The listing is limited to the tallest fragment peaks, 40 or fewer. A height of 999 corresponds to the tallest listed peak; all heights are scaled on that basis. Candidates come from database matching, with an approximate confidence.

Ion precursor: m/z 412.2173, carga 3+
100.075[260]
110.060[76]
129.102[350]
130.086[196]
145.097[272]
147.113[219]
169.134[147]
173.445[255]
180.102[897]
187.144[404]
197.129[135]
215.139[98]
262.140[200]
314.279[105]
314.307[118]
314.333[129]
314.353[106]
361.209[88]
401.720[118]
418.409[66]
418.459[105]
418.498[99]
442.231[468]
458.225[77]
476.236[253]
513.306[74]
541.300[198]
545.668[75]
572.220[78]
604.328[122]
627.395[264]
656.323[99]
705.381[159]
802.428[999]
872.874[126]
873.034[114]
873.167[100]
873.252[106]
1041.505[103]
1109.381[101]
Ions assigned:
| m/z | ion |
|---|---|
| 147.113 | y1 |
| 262.140 | y2 |
| 361.209 | y3 |
| 476.236 | y4 |
| 604.328 | y5 |
| 705.381 | y6 |
| 802.428 | y7 |
| 401.720 | y7^2 |
| 129.102 | y1-H2O |
| 130.086 | y1-NH3 |
| 458.225 | y4-H2O |
| 145.097 | a2 |
| 442.231 | internal-PTKD |
| 541.300 | internal-PTKDV |
| 656.323 | internal-PTKDVD |
Top candidate: ATLM[+15.9949]PTKDVDK (99%)
Mods: oxidation on M4; Chemical formula: C52H91N13O19S; Mass error: +2.1 ppm; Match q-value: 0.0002; Protein: Tuberin (TSC2, P49815); Location: 1622-1632; Species: Homo sapiens; Order not fixed by the main ion series: A1-M4

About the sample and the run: Material from Homo sapiens was analysed. Enzyme field: none; sample not digested. Source instrument: Orbitrap Fusion.